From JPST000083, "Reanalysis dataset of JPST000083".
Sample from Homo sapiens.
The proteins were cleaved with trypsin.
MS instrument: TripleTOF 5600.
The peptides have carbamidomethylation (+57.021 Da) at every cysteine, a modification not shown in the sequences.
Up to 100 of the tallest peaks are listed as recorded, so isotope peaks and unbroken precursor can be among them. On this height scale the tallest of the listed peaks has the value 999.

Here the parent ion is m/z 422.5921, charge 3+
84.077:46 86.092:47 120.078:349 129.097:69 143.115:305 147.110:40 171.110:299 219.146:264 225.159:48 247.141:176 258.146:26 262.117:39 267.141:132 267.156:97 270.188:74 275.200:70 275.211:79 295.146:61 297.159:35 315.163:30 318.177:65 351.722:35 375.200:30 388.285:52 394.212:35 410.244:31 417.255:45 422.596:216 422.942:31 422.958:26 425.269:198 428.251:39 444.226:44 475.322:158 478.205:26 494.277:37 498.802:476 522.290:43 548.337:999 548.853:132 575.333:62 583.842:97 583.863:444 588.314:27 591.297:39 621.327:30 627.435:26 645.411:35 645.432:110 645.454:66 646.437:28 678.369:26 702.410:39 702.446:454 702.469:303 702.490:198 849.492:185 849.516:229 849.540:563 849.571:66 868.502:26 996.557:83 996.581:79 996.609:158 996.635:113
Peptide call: VAVFFGGLSIKK, 0.99
Modified residues: none
Molecular formula: C62H100N14O14
Theoretical neutral mass: 1264.7543 Da
Explained intensity: 57%
Cleavages seen: 11 of 11
Source protein: Spliceosome RNA helicase DDX39B (DDX39B, Q13838)
Organism: Homo sapiens
Measured neutral mass: 1264.754 Da
Assigned peaks: 120.078 [imm(F)] | 143.115 [a2] | 147.110 [y1] | 171.110 [b2] | 219.146 [internal VF-28] | 247.141 [internal VF] | 258.146 [internal GLS] | 262.117 [internal FGG] | 275.211 [y2] | 315.163 [internal GGLS] | 318.177 [internal AVF] | 351.722 [y7^2] | 375.200 [internal FGGL] | 388.285 [y3] | 394.212 [internal VFF] | 417.255 [b4] | 425.269 [y8^2] | 475.322 [y4] | 498.802 [y9^2] | 548.337 [y10^2] | 575.333 [y11-17^2] | 583.842 [y11^2] | 621.327 [b6] | 645.432 [y6] | 646.437 [y6 M+1] | 678.369 [b7] | 702.446 [y7] | 849.516 [y8] | 996.581 [y9]